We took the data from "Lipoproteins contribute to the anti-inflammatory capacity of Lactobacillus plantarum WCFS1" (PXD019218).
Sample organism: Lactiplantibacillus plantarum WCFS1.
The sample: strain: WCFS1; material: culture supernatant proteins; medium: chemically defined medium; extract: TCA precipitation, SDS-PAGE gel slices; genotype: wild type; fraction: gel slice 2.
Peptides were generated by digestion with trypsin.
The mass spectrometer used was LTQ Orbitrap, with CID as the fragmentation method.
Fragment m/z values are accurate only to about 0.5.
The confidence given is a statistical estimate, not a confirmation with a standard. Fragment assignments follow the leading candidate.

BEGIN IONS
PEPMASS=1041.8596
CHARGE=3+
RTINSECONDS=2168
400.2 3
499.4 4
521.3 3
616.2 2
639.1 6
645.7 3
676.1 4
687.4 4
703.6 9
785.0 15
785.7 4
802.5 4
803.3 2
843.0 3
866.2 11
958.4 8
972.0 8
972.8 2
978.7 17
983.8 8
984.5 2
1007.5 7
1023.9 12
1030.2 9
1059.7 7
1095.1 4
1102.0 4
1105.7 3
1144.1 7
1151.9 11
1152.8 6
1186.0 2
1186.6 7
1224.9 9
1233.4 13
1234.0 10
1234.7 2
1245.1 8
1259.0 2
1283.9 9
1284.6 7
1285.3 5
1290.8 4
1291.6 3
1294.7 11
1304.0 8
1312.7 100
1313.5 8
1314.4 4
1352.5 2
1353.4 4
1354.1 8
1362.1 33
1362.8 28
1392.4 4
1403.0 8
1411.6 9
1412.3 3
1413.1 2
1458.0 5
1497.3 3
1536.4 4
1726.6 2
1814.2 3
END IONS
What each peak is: 1105.7 y10, 1290.8 y12 +GK, 703.6 y13 2+ +N(+0.98), 785.0 y14 2+ +Y, 866.2 y15 2+ +Y, 1059.7 y19 2+, 1095.1 y20 2+ +A, 1151.9 y21 2+ +N, 1234.0 y22 2+ +Y, 1283.9 y23 2+ +T, 1312.7 y24 2+ +G, 1362.1 y25 2+ +V, 1411.6 y26 2+ +V, 400.2 b4, 499.4 b5 +V, 802.5 b8-H2O, 687.4 b14-H2O 2+, 1186.6 b23-H2O 2+, 1224.9 y22-H2O 2+ or y22-NH3 2+, 1403.0 y26-H2O 2+ or y26-NH3 2+, 1291.6 y12 isotope
Proposed peptide: TAQVVGTYNAGETVYYN(+0.98)GKITTGGTTWLR with an M+1 precursor
Certainty: 90%
Modifications: deamidation on N17 | Formula: C139H212N36O46 | Theoretical neutral mass: 3121.5356 Da | Backbone bonds with an ion: 13 of 28 | Order not shown by the fragments: T1-Q3, G11-V14, G18-K19, I20-R29